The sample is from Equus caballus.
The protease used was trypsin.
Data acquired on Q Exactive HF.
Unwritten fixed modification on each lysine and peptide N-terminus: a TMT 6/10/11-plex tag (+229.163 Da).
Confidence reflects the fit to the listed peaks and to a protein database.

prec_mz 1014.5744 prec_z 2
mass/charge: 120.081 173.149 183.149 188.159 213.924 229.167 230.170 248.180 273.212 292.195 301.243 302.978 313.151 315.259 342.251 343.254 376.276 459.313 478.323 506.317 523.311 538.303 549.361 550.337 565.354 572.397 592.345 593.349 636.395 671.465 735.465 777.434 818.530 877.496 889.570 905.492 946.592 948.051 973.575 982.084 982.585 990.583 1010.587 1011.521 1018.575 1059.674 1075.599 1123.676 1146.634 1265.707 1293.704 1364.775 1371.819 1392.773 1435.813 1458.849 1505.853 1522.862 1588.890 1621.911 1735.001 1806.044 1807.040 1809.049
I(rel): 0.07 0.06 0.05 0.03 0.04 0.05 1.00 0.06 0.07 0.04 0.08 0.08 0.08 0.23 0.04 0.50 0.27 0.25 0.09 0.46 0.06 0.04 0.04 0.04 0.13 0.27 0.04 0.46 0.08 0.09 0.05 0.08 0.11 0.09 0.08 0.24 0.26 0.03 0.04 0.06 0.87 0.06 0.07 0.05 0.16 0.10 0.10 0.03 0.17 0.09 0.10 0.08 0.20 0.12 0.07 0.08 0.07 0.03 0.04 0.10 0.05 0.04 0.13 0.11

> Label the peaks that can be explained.
ion	m/z
F immonium	120.081
whole tag	230.170
internal-PSQ	313.151
a(1)	315.259
b(1)	343.254
y(1)	376.276
y(2)-CH4SO	459.313
a(2)	478.323
b(2)	506.317
y(2)	523.311
a(3)	565.354
y(3)-CH4SO	572.397
b(3)	593.349
y(3)	636.395
y(4)-CH4SO	671.465
y(4)	735.465
b(5)	777.434
y(5)-CH4SO	818.530
a(6)	877.496
y(6)-CH4SO	889.570
b(6)	905.492
y(7)-CH4SO	946.592
parent-CH4SO²⁺	982.585
a(7)	990.583
y(7)	1010.587
b(7)	1018.575
y(8)-CH4SO	1059.674
b(8)	1075.599
y(8)	1123.676
b(9)	1146.634
a(10)	1265.707
b(10)	1293.704
a(11)	1364.775
y(11)-CH4SO	1371.819
b(11)	1392.773
y(11)	1435.813
y(12)-CH4SO	1458.849
b(12)	1505.853
y(12)	1522.862
b(13)-CH4SO	1588.890
y(13)-CH4SO	1621.911

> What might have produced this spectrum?
LYSPSQIGAFVLM(+15.99)K
Confidence: 0.99
Competing matches: n/a

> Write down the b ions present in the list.
b1, b2, b3, b5, b6, b7, b8, b9, b10, b11 and b12.

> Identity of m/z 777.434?
Peak at m/z 777.434, assigned b(5): the first 5 residues (LYSPS), charge 1+.